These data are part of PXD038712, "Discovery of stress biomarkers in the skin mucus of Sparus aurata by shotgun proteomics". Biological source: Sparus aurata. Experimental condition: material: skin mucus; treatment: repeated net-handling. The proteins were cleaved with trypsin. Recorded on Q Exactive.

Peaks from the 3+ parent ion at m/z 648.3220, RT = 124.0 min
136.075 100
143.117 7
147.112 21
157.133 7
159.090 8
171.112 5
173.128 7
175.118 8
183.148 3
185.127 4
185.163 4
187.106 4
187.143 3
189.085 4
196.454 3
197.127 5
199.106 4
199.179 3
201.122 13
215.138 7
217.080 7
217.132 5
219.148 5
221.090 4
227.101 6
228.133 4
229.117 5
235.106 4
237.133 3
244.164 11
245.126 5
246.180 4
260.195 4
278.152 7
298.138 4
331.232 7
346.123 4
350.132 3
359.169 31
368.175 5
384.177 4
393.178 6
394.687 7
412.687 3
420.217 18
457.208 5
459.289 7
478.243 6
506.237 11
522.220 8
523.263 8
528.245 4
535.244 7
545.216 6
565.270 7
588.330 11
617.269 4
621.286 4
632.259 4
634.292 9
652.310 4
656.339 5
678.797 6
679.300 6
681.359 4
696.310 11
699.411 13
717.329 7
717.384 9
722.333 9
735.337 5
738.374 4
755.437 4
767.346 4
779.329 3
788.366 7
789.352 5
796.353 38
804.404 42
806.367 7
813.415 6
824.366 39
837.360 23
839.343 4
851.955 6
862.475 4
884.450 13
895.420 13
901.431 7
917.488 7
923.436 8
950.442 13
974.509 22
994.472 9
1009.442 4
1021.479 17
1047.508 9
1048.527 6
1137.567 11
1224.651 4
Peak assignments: imm Y = 136.075, y1+ = 147.112, a2+ = 217.132, b2+ = 245.126, y2+ = 260.195, y3+ = 331.232, SEE internal = 346.123, b3+ = 359.169, y4+ = 459.289, a4+ = 478.243, b4+ = 506.237, y5+ = 588.330, b5-NH3+ = 617.269, b5+ = 634.292, b6-H2O+ = 717.329, b6+ = 735.337, b7-H2O+ = 788.366, b7-NH3+ = 789.352, y7+ = 804.404, y8+ = 917.488, y9+ = 974.509, b9-NH3+ = 1009.442, y10+ = 1137.567
ID: PFNFQTAYGLSEEQALK (almost certain, 99%)
Mods: none; Molecular formula: C89H131N21O28; Precursor mass error: -1.6 ppm; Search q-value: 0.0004; Species: Sparus aurata